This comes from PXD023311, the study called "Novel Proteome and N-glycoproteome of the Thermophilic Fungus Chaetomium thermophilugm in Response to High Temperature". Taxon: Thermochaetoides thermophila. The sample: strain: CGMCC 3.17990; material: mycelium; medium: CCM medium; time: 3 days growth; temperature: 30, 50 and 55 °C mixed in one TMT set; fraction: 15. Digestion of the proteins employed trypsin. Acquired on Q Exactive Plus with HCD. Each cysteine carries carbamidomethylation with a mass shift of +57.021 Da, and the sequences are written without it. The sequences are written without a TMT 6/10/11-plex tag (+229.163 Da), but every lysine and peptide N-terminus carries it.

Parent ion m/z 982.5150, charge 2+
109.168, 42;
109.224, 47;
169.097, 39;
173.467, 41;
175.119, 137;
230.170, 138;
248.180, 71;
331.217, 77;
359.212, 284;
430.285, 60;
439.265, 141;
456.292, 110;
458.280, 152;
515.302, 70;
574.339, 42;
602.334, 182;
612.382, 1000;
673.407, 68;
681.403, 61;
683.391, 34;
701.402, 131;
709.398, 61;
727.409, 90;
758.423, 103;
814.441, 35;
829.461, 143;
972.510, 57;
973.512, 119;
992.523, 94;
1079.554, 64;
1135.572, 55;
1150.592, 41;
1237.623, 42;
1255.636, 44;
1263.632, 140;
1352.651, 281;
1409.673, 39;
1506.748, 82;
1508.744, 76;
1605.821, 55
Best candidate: EVGSVGAYSASN(+0.98)GVPAIR (near certain, 99%)
Mods: deamidation on N12 | Share of listed intensity explained: 91% | Cleavages seen: 15 of 17 | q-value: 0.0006 | Organism: Chaetomium thermophilum
Fragment matches:
- 175.119: y_1
- 456.292: y_4
- 612.382: y_6
- 727.409: y_7
- 814.441: y_8
- 972.510: y_10
- 1135.572: y_11
- 1263.632: y_13
- 1506.748: y_16
- 359.212: b_1
- 458.280: b_2
- 515.302: b_3
- 602.334: b_4
- 701.402: b_5
- 758.423: b_6
- 829.461: b_7
- 992.523: b_8
- 1079.554: b_9
- 1150.592: b_10
- 1237.623: b_11
- 1352.651: b_12
- 1409.673: b_13
- 1508.744: b_14
- 439.265: y_4-NH3
- 683.391: b_5-H2O
- 331.217: a_1
- 430.285: a_2
- 574.339: a_4
- 673.407: a_5
- 973.512: prec-H2O²⁺
- 169.097: internal-PA
- 230.170: whole tag